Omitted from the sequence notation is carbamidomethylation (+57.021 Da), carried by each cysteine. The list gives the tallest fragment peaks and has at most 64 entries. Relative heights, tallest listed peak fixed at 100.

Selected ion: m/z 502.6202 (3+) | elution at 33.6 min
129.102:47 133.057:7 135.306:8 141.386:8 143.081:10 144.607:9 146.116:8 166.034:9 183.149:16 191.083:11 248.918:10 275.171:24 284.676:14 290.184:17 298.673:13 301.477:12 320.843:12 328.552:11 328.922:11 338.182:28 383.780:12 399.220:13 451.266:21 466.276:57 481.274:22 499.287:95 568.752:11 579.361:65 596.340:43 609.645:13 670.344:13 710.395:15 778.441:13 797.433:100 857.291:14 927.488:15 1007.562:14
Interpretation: DGVKVPISMIYRK 0.99
Monoisotopic mass: 1504.8436 Da | Matched intensity: 64% | Backbone bonds with an ion: 6 of 12 | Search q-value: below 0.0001 | From protein: Proline-specific endopeptidase (Fjoh_2556, A5FGU1) | Measured neutral mass: 1504.839 Da
Peak annotations: 797.433 y6 | 499.287 b5 | 579.361 y4 | 466.276 y3 | 129.102 y1-H2O | 596.340 b6 | 481.274 b5-H2O | 290.184 y4++ | 927.488 b9 | 710.395 y5 | 1007.562 y8 | 399.220 y6++ | 778.441 b8-H2O | 298.673 b6++

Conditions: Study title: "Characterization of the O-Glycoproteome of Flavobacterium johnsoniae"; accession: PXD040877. The sample is from Flavobacterium johnsoniae UW101. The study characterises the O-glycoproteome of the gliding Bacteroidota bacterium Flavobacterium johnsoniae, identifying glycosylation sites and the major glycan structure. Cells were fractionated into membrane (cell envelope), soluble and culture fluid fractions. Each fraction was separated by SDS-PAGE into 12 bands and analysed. Sample details: strain: UW101; extract: SDS-PAGE gel bands, trypsin digest. Digestion was done with trypsin. Run on Orbitrap Fusion Lumos.